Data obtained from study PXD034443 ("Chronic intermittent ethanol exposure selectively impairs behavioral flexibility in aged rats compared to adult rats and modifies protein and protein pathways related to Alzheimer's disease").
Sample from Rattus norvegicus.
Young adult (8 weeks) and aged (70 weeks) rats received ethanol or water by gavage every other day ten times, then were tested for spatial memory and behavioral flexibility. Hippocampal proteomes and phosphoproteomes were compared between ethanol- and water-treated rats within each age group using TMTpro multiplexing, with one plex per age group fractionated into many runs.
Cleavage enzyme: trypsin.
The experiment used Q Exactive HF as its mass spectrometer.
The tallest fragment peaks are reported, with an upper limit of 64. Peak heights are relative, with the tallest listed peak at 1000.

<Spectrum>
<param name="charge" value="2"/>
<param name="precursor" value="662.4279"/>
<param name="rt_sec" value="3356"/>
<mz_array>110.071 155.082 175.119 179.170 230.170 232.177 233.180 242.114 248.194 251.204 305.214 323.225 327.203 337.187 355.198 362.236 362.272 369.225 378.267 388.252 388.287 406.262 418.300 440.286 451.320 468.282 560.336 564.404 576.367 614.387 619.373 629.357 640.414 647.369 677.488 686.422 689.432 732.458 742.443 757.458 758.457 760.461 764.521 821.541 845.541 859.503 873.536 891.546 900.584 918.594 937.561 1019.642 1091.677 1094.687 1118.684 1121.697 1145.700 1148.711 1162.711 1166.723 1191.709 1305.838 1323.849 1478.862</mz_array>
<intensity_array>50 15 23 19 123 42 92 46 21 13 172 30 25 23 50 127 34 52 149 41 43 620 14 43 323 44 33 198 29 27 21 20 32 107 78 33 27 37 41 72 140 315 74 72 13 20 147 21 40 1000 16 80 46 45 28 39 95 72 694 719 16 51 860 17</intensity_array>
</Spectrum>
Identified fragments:
y1 451.320
y2 564.404
y3 677.488
y4 764.521
y5 821.541
y6 918.594
b1 406.262
b3 560.336
b4 647.369
b6 873.536
y6-H2O 900.584
b4-H2O 629.357
b5-H2O 742.443
a1 378.267
a4 619.373
a6 845.541
parent 1323.849
internal-PG 155.082
internal-PGS 242.114
internal-PGSL 355.198
internal-PGSLL 468.282
intact tag 305.214
Best hit: [TMTpro]-TPGSLLK[TMTpro] (confidence 99%)
Modified residues: a TMTpro tag on the N-terminus and a TMTpro tag on K7
Elemental formula: C48[13C]14H108N10[15N]4O16
Theoretical neutral mass: 1322.8419 Da
Mass error: -0.5 ppm
Share of listed intensity explained: 54%
Bonds covered: 6 of 6
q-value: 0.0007
Observed mass: 1322.841 Da